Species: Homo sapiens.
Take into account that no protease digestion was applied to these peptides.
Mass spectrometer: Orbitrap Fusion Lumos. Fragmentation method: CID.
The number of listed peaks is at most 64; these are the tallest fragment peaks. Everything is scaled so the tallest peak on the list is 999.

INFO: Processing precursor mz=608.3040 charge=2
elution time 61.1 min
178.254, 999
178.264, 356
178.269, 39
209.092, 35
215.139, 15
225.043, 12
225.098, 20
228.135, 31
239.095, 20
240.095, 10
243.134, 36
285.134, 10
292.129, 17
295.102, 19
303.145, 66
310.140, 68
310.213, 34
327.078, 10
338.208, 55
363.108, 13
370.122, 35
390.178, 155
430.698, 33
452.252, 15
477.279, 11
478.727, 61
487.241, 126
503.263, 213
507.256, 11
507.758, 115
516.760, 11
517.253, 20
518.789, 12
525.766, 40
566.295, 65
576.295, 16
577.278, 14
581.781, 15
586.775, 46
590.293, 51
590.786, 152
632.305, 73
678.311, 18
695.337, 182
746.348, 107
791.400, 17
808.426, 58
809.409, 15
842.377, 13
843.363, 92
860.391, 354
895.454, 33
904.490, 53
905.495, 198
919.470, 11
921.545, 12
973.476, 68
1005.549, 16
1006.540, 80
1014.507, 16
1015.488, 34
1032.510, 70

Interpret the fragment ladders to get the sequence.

Neutral precursor mass: 1214.593 Da, from m/z 608.3040 at charge 2+.

Reading from the C-terminal end, the y series starts at water plus a proton (19.018):
y2 303.145: +284.127 = a gap that fits F + H (order open)
y3 390.178: +87.033 = S
y4 503.263: +113.085 = L/I
y5 632.305: +129.042 = E
y6 746.348: +114.043 = N
y7 860.391: +114.043 = N
y8 973.476: +113.085 = L/I
Beyond the last y ion, up to the whole peptide (MH+): 242.12 = a gap that fits E + L/I, or K + N (order open)

From these steps alone: [gap 242.12]LNNELS[gap 284.127]. L is written for L/I.

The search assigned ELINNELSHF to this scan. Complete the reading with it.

242.12: EL, 242.127 by calculation
284.127: HF, 284.127 by calculation
Whole peptide: calculated 1214.593 Da, measured 1214.593.

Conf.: 99%
Fragment annotation:
303.15 y2+
390.18 y3+
503.26 y4+
632.31 y5+
746.35 y6+
860.39 y7+
430.70 y7++
973.48 y8+
487.24 y8++
243.13 b2+
525.77 b9++
285.13 y2-H2O+
842.38 y7-H2O+
843.36 y7-NH3+
478.73 y8-NH3++
338.21 b3-H2O+
452.25 b4-H2O+
566.30 b5-H2O+
695.34 b6-H2O+
808.43 b7-H2O+
809.41 b7-NH3+
895.45 b8-H2O+
1032.51 b9-H2O+
516.76 b9-H2O++
517.25 b9-NH3++
215.14 a2+
225.10 SH internal
228.14 IN internal